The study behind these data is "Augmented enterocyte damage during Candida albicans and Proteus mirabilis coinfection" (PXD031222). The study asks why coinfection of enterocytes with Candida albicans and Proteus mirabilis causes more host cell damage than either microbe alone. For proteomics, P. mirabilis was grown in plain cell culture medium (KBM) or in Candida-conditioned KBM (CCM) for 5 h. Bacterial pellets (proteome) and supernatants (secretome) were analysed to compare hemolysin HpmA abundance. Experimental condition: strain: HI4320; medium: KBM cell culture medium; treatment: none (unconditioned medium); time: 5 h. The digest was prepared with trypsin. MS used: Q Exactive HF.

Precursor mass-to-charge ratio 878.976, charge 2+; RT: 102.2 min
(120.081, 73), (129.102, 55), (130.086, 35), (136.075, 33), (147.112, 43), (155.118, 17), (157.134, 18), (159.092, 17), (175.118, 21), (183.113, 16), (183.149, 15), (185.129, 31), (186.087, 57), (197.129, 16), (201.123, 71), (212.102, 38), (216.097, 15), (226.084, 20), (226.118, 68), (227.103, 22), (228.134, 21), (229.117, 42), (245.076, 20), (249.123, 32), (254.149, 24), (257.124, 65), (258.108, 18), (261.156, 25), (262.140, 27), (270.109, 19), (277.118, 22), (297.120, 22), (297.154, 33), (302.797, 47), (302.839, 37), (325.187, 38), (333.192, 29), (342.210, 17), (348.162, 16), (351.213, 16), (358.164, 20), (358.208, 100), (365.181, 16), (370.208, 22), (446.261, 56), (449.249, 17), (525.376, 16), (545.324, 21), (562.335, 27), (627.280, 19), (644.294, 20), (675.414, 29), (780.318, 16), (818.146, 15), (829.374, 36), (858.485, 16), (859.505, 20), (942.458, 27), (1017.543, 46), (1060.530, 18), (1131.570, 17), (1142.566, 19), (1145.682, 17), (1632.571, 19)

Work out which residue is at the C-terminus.
That is lysine (K).

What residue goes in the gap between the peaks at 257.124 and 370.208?
The two peaks differ by 113.084; this matches leucine or isoleucine (L/I), residue mass 113.084.

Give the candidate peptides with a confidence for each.
1. GGAALEQLGTVNTVALDK - 0.99

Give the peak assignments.
y1 (147.112); y2 (262.140); y4 (446.261); y5 (545.324); b3 (186.087); b4 (257.124); b5 (370.208); y1-18 (129.102); y1-17 (130.086); a5 (342.210)

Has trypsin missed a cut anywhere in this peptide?
No site was missed.

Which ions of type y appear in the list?
y1, y2, y4 and y5.

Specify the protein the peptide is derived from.
P-type Zn(2+) transporter (ppaA, B4EWZ9, Proteus mirabilis), residues 456 to 473.

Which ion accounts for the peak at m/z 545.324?
Peak m/z 545.324 -> y5: the last 5 residues (VALDK), charge 1+.